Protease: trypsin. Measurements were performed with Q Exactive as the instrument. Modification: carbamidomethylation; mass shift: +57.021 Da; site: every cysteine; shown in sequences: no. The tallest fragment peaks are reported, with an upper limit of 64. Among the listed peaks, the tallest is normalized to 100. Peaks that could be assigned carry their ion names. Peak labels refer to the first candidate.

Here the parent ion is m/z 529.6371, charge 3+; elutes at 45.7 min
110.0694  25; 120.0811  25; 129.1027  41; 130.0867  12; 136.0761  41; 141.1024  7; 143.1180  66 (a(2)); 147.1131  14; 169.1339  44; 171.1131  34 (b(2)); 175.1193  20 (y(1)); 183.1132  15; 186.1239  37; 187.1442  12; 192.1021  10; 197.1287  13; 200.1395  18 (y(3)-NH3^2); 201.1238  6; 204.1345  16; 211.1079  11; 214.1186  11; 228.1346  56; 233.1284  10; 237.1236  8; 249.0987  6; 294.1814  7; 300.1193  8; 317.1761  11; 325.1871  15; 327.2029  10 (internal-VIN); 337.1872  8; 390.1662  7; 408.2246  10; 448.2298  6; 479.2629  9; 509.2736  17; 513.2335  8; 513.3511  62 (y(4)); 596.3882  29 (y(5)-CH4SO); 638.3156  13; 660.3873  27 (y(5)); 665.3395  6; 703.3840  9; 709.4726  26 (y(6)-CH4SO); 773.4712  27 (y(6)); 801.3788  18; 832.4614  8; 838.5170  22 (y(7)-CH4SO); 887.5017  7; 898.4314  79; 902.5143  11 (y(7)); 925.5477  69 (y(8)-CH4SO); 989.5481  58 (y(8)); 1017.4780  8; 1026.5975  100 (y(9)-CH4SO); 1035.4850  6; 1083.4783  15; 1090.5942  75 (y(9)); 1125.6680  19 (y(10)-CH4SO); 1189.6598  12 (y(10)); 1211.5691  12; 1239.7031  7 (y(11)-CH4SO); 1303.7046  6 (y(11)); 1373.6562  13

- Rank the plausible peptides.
  1. AVINVTSEIM[Oxidation]PLKR (0.99)